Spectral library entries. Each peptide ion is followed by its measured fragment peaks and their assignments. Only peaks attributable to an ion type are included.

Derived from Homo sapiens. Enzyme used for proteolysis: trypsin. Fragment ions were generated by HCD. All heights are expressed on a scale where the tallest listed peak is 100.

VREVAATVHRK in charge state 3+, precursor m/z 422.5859
440.271/100% y3
555.322/74% b5
626.359/65% b6
539.339/56% y4
110.071/51% imm(H)
640.386/39% y5
727.407/33% b7
484.286/33% b4
709.397/28% b7-H2O
220.639/24% y3++
598.365/23% a6
416.581/21% precursor-H2O+++
129.102/20% y1-H2O
527.328/16% a5
385.218/16% b3
711.424/15% y6
270.173/15% y4++
303.212/14% y2
699.412/13% a7
456.291/13% a4
294.166/11% internal-HR
320.697/10% y5++
120.080/9% b2-NH3++
147.112/8% y1
239.149/8% b2-NH3
798.480/8% a8
826.473/8% b8
112.087/8% imm(R-NH3)
130.086/7% y1-NH3
560.320/7% b10++
357.223/7% a3
782.458/6% y7
256.176/6% b2
356.215/5% y6++
522.313/5% y4-NH3
Estimated probability: 0.99